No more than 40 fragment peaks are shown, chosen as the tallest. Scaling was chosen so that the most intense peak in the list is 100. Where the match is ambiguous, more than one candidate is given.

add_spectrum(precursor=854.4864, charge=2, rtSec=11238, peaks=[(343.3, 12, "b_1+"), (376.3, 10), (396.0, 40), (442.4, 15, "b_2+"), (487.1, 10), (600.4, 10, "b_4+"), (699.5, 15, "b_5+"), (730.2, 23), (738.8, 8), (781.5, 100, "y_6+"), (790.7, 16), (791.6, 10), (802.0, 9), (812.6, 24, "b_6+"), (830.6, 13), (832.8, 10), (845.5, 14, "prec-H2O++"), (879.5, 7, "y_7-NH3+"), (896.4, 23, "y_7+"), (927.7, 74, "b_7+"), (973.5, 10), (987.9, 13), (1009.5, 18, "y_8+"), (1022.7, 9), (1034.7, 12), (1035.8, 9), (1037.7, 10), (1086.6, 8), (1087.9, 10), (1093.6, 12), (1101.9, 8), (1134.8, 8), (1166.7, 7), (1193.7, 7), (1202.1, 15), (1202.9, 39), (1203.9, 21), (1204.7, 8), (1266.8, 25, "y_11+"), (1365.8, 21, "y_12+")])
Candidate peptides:
1. [TMT6plex]-LVGTVLN[Deamidated]GYLC[Carbamidomethyl]LR 99%
Mods: a TMT 6/10/11-plex tag on the N-terminus, deamidation on N7 and carbamidomethylation on C11
Molecular formula: C74[13C]4H131N18[15N]O21S
Theoretical neutral mass: 1706.9592 Da
Error: -0.6 ppm
Bonds covered: 6 of 12
Protein: E3 ubiquitin-protein ligase UBR4 (UBR4, Q5T4S7)
Organism: Homo sapiens

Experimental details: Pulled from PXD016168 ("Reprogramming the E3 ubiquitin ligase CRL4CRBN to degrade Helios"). Biological source: Homo sapiens. Sample conditions: run type: fraction series; strain: Jurkat; material: cells; health: T-cell acute lymphoblastic leukemia cell line; time: 4 hours; tmt channels: vehicle (DMSO) x3, ALV1 1 µM, ALV2 1 µM; fraction: 15. Digest: trypsin. Spectra were acquired by CID fragmentation; the instrument was Orbitrap Fusion Lumos. Fragments were measured at unit resolution, so match them within 0.5 m/z.